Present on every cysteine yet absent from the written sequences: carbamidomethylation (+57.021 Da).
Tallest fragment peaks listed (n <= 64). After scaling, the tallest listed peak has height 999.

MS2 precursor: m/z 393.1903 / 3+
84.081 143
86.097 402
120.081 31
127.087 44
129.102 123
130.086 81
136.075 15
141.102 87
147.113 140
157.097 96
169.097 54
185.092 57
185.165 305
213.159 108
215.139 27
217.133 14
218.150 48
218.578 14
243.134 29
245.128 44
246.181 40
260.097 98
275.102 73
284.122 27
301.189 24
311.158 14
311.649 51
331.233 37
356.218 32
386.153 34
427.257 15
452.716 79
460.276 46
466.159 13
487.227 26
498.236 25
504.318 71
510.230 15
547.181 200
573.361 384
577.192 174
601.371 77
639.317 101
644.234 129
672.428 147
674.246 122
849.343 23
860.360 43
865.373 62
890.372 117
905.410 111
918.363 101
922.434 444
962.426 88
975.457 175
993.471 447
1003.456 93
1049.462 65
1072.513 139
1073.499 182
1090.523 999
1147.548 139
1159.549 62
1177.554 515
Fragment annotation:
147.113 → y1 +K
504.318 → y4 +PFI
601.371 → y5 +P
301.189 → y5++
922.434 → y8 +PGE[Cation:Ca]
993.471 → y9 +A
1090.523 → y10 +P
185.092 → b2 +SP
577.192 → b6
674.246 → b7 +P
918.363 → b9 +PF
129.102 → y1-H2O
130.086 → y1-NH3
905.410 → y8-NH3
452.716 → y8-H2O++
975.457 → y9-H2O
1072.513 → y10-H2O
1073.499 → y10-NH3
157.097 → a2
890.372 → a9
1177.554 → p
141.102 → int PA-CO
169.097 → int PA
217.133 → int PF-CO
245.128 → int PF
84.081 → K-NH3 immonium
86.097 → L/I immonium
120.081 → F immonium
Suggested sequence: SPAPGEPPFIK plus a calcium ion in place of two protons (+37.947 Da), site not determined, 0.90

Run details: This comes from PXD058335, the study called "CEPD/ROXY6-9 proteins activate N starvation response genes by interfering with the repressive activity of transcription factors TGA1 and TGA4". Taxonomy: Arabidopsis thaliana. Roots labeled with 150 µM biotin for 1 h; streptavidin bead enrichment of biotinylated proteins, SDS-PAGE in-gel trypsin digest, C18 StageTip cleanup; nanoLC-MS/MS on Q Exactive HF, DDA top10 HCD. Conditions of this sample: strain: Col-0; material: root; treatment: biotin 150 µM, 1 h; extract: streptavidin pull-down of biotinylated proteins. Proteolytic enzyme: trypsin. Analysis was carried out on Q Exactive HF. Processing: isotope clusters collapsed and converted to charge 1; other peaks left as measured.